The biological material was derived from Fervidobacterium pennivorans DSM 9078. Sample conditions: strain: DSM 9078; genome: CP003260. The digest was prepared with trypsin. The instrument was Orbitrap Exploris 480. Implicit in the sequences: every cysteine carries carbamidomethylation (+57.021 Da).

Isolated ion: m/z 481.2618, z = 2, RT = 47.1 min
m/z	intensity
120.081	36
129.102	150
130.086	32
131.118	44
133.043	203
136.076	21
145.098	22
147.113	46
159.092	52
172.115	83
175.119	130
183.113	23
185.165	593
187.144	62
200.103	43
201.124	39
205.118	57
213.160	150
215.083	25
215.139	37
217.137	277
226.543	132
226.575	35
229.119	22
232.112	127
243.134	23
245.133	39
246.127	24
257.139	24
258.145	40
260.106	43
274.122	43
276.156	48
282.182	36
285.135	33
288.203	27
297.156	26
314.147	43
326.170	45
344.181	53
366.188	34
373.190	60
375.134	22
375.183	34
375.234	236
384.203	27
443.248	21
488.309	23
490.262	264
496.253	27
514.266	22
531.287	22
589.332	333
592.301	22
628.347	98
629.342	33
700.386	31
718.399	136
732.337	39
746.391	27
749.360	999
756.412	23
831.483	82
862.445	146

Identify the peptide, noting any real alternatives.
VLCVDSLR
How sure: 99%

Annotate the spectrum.
ion	m/z
y1	175.12
y2	288.20
y3	375.23
y4	490.26
y5	589.33
y6	749.36
y6++	375.18
y7	862.45
b2	213.16
b3	373.19
y6-NH3	732.34
a2	185.17
internal-SL-H2O	183.11
internal-SL	201.12
internal-CV-CO	232.11
internal-LC-CO	246.13
internal-CV	260.11
internal-LC	274.12
internal-CVD	375.13
immonium C(cam)	133.04

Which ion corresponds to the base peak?
m/z 749.360 is due to y6, that is, the last 6 residues (CVDSLR), charge 1+.